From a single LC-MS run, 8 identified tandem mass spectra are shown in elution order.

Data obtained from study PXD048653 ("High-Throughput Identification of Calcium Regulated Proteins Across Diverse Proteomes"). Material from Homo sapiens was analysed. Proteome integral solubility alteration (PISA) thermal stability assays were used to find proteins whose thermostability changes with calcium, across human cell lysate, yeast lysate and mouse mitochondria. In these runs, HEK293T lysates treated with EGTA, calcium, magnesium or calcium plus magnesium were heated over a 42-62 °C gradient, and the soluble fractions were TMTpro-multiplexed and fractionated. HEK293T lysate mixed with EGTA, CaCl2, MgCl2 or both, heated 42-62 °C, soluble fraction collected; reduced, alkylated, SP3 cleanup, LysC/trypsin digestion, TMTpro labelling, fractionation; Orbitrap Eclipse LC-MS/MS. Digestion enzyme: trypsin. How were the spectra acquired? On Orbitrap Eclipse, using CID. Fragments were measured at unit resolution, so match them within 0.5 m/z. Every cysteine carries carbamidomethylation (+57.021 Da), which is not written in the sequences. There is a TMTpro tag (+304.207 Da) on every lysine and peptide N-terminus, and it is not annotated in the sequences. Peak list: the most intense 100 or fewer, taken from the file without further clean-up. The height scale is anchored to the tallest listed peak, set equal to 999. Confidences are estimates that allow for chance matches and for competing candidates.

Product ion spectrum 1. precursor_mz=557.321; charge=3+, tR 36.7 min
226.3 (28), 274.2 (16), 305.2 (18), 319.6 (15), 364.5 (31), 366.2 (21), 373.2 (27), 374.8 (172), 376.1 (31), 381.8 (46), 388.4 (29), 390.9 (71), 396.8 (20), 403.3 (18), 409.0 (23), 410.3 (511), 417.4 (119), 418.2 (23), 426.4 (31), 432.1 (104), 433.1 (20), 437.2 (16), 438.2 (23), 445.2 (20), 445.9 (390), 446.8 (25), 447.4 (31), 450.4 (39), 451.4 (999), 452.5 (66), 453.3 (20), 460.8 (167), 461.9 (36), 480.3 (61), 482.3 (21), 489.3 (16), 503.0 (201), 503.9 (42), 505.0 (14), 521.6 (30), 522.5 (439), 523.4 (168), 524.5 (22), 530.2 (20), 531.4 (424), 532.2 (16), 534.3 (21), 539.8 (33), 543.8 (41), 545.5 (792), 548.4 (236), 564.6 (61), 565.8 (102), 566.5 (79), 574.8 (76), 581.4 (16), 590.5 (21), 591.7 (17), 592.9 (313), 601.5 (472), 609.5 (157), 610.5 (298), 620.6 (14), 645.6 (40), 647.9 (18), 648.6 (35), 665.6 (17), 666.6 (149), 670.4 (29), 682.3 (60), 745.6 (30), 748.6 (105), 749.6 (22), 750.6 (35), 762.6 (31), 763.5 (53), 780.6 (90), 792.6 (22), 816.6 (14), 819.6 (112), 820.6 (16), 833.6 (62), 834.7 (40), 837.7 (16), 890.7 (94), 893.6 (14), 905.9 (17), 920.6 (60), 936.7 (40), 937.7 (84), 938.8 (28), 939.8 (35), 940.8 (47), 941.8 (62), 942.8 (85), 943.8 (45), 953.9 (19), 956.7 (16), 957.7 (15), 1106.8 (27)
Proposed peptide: AFPQAANGSAK
Confidence in the match: almost certain
Ions assigned: 390.9 y_5++, 410.3 b_5++, 417.4 y_6-H2O++, 426.4 y_6++, 445.9 b_6++, 451.4 y_1+, 452.5 y_1+ 13C, 503.0 b_7++, 522.5 y_2+, 531.4 b_8++, 601.5 b_10-H2O++, 609.5 y_3+, 610.5 b_10++, 666.6 y_4+, 748.6 b_4+, 749.6 b_4+ 13C, 780.6 y_5+, 819.6 b_5+, 820.6 b_5+ 13C, 890.7 b_6+

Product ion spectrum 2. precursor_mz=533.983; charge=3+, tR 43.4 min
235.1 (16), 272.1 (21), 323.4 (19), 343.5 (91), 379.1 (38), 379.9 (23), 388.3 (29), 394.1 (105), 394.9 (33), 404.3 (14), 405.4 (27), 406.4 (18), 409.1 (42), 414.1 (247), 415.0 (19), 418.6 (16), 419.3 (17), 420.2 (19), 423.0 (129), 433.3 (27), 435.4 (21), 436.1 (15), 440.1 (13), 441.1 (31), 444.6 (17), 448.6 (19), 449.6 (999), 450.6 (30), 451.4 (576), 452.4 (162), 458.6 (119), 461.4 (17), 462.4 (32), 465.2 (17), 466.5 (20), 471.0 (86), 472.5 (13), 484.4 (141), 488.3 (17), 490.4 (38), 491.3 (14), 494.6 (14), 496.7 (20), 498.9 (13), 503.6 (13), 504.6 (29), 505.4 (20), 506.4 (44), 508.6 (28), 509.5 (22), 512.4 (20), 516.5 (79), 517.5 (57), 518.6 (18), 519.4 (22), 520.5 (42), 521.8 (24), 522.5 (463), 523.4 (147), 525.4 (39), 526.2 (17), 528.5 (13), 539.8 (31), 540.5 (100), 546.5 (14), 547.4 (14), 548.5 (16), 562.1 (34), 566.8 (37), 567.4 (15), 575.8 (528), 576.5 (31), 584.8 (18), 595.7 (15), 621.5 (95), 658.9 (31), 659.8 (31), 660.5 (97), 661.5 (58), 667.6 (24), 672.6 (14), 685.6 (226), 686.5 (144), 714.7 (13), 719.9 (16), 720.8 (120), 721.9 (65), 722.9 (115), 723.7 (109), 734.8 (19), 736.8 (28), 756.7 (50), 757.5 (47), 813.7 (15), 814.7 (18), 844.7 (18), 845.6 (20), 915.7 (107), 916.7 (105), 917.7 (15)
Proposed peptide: IQNPSAYAK
Confidence in the match: almost certain
Ions assigned: 343.5 y_3++, 414.1 b_5-H2O++ or y_5-NH3++, 423.0 b_5++, 449.6 b_6-H2O++, 451.4 y_1+, 452.4 y_1+ 13C, 458.6 b_6++, 471.0 y_6++, 522.5 y_2+, 523.4 y_2+ 13C, 575.8 b_8++, 660.5 b_3+, 685.6 y_3+, 756.7 y_4+, 915.7 b_6+

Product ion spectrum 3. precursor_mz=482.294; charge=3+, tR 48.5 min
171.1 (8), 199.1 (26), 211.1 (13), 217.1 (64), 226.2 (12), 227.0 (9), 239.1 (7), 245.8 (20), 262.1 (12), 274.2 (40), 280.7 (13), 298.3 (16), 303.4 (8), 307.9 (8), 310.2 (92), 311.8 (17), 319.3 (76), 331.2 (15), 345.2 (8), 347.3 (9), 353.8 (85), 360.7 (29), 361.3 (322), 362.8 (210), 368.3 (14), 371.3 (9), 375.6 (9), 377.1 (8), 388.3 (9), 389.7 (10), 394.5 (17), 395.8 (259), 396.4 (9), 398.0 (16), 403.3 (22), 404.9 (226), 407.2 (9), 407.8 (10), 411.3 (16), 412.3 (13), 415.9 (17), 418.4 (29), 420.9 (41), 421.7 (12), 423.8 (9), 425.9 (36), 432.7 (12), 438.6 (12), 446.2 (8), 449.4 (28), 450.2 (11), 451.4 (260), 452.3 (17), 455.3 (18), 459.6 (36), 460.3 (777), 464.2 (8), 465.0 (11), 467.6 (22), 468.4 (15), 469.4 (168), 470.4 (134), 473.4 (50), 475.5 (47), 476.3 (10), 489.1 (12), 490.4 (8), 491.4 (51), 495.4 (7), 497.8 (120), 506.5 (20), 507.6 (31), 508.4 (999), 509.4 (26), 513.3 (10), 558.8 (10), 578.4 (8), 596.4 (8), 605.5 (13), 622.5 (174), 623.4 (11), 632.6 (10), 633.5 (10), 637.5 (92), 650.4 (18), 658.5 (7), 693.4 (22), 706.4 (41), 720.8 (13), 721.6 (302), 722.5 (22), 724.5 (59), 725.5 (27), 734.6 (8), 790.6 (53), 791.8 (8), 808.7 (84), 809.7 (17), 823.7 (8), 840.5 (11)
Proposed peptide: AVFVSEGK
Confidence in the match: almost certain
Ions assigned: 319.3 y_3++, 353.8 y_4-H2O++, 361.3 b_4++, 362.8 y_4++, 395.8 b_5-H2O++, 403.3 y_5-H2O++, 404.9 b_5++, 451.4 y_1+, 452.3 y_1+ 13C, 460.3 b_6-H2O++, 469.4 b_6++, 475.5 b_2+, 476.3 b_2+ 13C, 491.4 y_2-NH3+, 497.8 b_7++, 508.4 y_2+, 509.4 y_2+ 13C, 622.5 b_3+, 623.4 b_3+ 13C, 637.5 y_3+, 721.6 b_4+, 722.5 b_4+ 13C, 724.5 y_4+, 725.5 y_4+ 13C, 790.6 b_5-H2O+, 791.8 b_5-H2O+ 13C, 808.7 b_5+, 809.7 b_5+ 13C

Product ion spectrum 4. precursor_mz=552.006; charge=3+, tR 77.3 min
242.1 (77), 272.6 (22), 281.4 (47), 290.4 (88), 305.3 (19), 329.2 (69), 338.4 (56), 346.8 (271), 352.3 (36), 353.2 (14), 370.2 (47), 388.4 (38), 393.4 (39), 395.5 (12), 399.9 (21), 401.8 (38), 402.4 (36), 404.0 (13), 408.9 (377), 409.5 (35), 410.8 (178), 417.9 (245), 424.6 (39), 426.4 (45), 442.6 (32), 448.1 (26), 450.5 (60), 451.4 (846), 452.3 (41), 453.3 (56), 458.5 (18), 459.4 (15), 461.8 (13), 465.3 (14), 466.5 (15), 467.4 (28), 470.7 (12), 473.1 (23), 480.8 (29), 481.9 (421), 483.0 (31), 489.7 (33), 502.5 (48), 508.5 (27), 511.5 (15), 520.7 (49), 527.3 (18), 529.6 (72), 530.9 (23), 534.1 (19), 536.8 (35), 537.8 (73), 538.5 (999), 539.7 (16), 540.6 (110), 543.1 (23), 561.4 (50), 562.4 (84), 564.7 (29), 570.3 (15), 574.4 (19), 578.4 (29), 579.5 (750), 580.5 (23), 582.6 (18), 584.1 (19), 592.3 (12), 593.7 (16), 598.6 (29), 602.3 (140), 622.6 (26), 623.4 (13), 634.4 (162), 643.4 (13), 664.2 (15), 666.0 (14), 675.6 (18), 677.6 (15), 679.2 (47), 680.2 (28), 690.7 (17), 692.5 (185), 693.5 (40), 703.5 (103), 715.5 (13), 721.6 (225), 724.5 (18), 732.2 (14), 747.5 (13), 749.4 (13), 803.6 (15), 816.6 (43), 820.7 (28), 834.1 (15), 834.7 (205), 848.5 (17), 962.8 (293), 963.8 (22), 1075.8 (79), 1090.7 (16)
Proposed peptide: ESLSLQLQK
Confidence in the match: almost certain
Ions assigned: 290.4 y_2++, 346.8 y_3++, 408.9 b_5-H2O++, 410.8 y_4++, 417.9 b_5++, 451.4 y_1+, 452.3 y_1+ 13C, 467.4 y_5++, 481.9 b_6++, 538.5 b_7++, 562.4 y_2-NH3+, 579.5 y_2+, 580.5 y_2+ 13C, 602.3 b_8++ or y_8-H2O++, 634.4 b_3+, 692.5 y_3+, 693.5 y_3+ 13C, 703.5 b_4-H2O+, 721.6 b_4+, 820.7 y_4+, 834.7 b_5+, 962.8 b_6+, 963.8 b_6+ 13C, 1075.8 b_7+

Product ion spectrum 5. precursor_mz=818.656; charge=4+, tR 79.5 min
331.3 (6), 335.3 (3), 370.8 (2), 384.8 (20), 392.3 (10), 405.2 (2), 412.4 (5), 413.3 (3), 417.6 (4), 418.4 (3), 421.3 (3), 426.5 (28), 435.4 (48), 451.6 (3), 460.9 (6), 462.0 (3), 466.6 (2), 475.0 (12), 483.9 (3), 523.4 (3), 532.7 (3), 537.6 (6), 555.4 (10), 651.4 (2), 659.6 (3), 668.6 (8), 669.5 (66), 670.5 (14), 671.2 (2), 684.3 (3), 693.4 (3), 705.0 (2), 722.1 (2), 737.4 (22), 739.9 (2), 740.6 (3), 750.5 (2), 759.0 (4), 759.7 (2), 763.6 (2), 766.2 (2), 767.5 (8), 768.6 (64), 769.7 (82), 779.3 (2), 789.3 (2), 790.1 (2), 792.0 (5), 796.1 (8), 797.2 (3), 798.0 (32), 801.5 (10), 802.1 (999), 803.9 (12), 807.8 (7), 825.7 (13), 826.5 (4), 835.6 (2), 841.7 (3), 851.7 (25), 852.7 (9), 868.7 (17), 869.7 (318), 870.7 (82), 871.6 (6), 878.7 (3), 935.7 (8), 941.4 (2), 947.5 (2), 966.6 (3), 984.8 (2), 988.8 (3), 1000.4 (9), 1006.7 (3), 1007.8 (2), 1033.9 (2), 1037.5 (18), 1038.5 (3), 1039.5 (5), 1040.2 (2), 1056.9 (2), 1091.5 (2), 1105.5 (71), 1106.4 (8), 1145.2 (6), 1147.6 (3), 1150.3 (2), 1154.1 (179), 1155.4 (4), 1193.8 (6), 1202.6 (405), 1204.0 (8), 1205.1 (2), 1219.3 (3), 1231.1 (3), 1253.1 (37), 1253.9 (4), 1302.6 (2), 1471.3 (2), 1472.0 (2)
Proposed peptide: SYNVTPPPIEESHPYYQEIYNDRR
Confidence in the match: highly likely
Ions assigned: 384.8 b_4++, 435.4 b_5++, 669.5 b_3+, 670.5 b_3+ 13C, 737.4 y_17+++, 768.6 b_4+, 769.7 y_18+++, 802.1 y_19+++, 851.7 b_5-H2O+, 852.7 b_5-H2O+ 13C, 869.7 b_5+, 870.7 b_5+ 13C, 1105.5 y_17++, 1253.1 y_20++

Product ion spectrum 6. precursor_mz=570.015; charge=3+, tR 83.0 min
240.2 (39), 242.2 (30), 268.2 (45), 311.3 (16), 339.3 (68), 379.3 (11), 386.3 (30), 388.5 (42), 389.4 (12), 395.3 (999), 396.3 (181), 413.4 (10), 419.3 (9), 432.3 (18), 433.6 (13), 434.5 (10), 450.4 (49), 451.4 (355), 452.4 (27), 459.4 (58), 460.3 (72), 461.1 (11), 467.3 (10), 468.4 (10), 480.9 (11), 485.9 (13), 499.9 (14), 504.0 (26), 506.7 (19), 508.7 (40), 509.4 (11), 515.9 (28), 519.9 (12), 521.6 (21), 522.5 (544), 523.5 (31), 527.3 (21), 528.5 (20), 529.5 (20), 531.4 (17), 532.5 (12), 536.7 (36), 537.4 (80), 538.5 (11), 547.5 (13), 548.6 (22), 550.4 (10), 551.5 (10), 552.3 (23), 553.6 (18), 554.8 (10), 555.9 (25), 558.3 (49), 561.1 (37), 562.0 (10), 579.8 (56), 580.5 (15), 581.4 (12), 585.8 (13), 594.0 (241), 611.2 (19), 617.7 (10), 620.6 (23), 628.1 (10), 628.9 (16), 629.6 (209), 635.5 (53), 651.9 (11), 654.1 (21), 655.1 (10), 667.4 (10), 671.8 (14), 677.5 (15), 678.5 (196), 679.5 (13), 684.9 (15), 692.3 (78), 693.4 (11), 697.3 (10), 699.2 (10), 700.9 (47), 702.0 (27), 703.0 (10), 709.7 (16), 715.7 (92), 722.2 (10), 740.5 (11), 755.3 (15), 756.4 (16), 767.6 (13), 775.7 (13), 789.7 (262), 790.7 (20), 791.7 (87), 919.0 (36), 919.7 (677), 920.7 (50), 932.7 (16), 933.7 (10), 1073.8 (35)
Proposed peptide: EMIIQPGIAK
Confidence in the match: almost certain
Ions assigned: 395.3 y_5++, 451.4 y_1+, 452.4 y_1+ 13C, 459.4 y_6++, 515.9 y_7++, 522.5 y_2+, 523.5 y_2+ 13C, 537.4 b_7++ or a_2+, 594.0 b_8++, 620.6 b_9-H2O++, 629.6 b_9++, 635.5 y_3+, 678.5 b_3+, 679.5 b_3+ 13C, 789.7 y_5+, 790.7 y_5+ 13C, 791.7 b_4+, 919.7 b_5+, 920.7 b_5+ 13C, 1073.8 b_7+

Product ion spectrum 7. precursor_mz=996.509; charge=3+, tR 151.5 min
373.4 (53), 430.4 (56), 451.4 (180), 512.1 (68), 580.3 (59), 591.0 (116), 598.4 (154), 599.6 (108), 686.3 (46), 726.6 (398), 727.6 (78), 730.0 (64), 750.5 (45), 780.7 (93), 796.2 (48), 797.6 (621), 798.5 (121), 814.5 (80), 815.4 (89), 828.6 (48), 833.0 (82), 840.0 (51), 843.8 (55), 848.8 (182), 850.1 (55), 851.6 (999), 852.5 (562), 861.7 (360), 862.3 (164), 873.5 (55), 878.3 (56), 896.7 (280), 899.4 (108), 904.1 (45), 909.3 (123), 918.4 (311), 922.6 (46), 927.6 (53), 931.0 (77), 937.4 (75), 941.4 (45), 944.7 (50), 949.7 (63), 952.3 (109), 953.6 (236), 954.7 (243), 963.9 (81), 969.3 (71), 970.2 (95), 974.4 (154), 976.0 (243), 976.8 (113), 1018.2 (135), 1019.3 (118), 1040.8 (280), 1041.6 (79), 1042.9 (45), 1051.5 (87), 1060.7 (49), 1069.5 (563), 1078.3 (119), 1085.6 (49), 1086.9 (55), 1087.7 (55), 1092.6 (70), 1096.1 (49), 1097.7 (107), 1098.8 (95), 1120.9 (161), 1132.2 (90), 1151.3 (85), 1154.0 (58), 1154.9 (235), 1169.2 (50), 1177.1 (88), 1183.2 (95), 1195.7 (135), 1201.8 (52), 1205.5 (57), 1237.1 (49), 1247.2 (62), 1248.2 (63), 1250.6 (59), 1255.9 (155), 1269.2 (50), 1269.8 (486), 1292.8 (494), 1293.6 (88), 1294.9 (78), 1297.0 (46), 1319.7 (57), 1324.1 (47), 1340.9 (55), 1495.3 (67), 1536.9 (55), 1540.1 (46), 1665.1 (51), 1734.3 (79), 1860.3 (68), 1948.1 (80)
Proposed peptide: VSCEAPGDGDPFQGLLSGVAQM(ox)K
Confidence in the match: almost certain
Ions assigned: 451.4 y_1+, 598.4 y_2+, 726.6 y_3+, 727.6 y_3+ 13C, 780.7 b_4+ or y_4-NH3+, 797.6 y_4+, 798.5 y_4+ 13C, 833.0 b_13++, 848.8 y_13++, 851.6 b_5+, 852.5 b_5+ 13C, 861.7 b_14++, 896.7 y_5+, 909.3 b_15-H2O++, 918.4 b_15++, 953.6 y_6+, 1018.2 b_17++, 1040.8 y_7+, 1069.5 y_18++, 1169.2 y_20++, 1195.7 b_21++, 1269.2 b_22++, 1292.8 b_10+ or y_22++, 1324.1 y_10+, 1536.9 b_12+, 1665.1 b_13+, 1948.1 b_16+

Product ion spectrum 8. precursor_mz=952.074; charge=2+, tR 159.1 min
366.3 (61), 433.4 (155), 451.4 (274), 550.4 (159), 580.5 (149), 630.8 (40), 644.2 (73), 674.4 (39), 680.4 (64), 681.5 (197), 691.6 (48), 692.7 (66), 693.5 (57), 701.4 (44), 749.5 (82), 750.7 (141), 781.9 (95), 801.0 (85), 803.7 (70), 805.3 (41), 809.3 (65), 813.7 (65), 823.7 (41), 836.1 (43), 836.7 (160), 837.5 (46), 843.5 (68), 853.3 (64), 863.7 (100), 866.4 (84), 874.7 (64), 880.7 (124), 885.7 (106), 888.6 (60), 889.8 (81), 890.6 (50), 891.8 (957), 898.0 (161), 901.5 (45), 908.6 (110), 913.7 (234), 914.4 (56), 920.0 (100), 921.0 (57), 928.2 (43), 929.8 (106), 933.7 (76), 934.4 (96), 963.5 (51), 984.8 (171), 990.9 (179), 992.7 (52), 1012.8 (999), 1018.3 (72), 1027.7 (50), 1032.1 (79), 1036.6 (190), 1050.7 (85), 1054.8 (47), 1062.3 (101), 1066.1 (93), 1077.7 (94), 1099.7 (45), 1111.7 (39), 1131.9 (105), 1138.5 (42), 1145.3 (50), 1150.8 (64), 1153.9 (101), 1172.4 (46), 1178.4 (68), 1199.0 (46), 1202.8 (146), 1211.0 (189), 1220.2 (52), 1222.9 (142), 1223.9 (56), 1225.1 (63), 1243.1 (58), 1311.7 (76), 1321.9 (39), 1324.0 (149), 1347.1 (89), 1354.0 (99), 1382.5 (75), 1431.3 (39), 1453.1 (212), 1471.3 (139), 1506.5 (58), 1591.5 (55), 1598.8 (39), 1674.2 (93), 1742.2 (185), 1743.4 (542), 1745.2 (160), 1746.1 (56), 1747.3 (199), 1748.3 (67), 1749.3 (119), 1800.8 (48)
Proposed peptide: QFLGYVPIMVK
Confidence in the match: almost certain
Ions assigned: 433.4 b_1+, 451.4 y_1+, 550.4 y_2+, 580.5 b_2+, 681.5 y_3+, 750.7 b_4+, 874.7 y_5-NH3+, 885.7 a_5+, 891.8 y_5+, 913.7 b_5+, 984.8 a_6+, 990.9 y_6+, 1012.8 b_6+, 1153.9 y_7+, 1211.0 y_8+, 1222.9 b_8+, 1223.9 b_8+ 13C, 1324.0 y_9+, 1354.0 b_9+, 1453.1 b_10+, 1471.3 y_10+